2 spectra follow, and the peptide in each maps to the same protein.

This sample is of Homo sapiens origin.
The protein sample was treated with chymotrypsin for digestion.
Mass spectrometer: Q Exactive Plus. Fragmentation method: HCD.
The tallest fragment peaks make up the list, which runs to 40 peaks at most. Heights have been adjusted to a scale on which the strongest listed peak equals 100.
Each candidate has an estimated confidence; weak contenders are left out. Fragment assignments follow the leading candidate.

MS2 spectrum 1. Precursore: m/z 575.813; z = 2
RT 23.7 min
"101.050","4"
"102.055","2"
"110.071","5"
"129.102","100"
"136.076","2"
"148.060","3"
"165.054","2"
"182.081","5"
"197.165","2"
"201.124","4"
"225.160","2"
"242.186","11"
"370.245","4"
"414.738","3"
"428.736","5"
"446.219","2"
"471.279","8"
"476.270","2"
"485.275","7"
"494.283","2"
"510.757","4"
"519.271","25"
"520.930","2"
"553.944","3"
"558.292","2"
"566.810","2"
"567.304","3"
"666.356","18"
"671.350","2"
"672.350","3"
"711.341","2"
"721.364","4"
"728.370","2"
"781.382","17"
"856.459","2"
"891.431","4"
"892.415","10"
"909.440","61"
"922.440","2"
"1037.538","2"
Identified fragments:
182.081: y1
666.356: y5
781.382: y6
909.440: y7
1037.538: y8
519.271: y8^2+
242.186: b2
370.245: b3
485.275: b4
856.459: b7
428.736: b7^2+
891.431: y7-H2O
892.415: y7-NH3
446.219: y7-H2O^2+
510.757: y8-NH3^2+
225.160: b2-NH3
476.270: b8-H2O^2+
566.810: precursor-H2O^2+
567.304: precursor-NH3^2+
136.076: immonium Y
Best hit: LKQDNRTLY (prob. 99%)

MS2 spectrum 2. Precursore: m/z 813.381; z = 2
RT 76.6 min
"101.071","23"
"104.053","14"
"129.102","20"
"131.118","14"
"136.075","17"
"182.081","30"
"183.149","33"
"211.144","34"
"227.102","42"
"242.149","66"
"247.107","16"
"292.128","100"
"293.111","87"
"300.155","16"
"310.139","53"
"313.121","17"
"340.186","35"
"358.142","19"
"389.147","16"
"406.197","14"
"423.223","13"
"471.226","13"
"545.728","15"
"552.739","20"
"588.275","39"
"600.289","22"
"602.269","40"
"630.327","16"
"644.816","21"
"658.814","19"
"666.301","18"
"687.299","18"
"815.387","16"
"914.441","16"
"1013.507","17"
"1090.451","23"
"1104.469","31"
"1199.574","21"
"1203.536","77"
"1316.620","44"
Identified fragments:
182.081: y1
310.139: y2
423.223: y3
211.144: b2
340.186: b3
471.226: b4
687.299: b6
1104.469: b9
552.739: b9^2+
1203.536: b10
602.269: b10^2+
1316.620: b11
658.814: b11^2+
292.128: y2-H2O
293.111: y2-NH3
406.197: y3-NH3
183.149: a2
227.102: int PE
242.149: int LQ
358.142: int PEM
389.147: int C[Carbamidomethyl]EV
101.071: immonium Q
104.053: immonium M
136.075: immonium Y
Best hit: LPEMSEKC[Carbamidomethyl]EVLQY (prob. 98%)

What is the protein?
NADH dehydrogenase [ubiquinone] 1 alpha subcomplex subunit 10, mitochondrial (NDUFA10, O95299).

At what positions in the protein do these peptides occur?
LPEMSEKCEVLQY (246-258), LKQDNRTLY (284-292).

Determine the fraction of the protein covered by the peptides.
6%, that is 22 of 355 residues.